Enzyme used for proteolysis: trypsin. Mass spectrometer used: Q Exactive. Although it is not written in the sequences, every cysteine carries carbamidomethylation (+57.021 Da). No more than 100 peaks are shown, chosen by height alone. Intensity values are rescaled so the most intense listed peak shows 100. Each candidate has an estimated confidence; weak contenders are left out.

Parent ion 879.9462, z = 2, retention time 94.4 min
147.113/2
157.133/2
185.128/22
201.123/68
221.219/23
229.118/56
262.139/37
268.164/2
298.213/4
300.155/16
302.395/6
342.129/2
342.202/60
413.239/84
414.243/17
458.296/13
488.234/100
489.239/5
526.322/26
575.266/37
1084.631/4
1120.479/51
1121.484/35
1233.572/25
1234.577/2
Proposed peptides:
1. DIIAILGVDELSEEDK - 0.85
Modifications: none
Calculated monoisotopic mass: 1757.8935 Da
Mass error: -8.9 ppm
Bond coverage: 6 of 15
Observed mass: 1757.878 Da
Cleavage: one end was not made by the enzyme
Order not shown by the fragments: D1-I2, L6-E14
Interpreted peaks:
147.113: y1
157.133: int IA-CO
185.128: int IA
201.123: a2
229.118: b2
262.139: y2
298.213: int IIA
342.202: b3
413.239: b4
414.243: b4 iso1
526.322: b5
1233.572: y11
1234.577: y11 iso1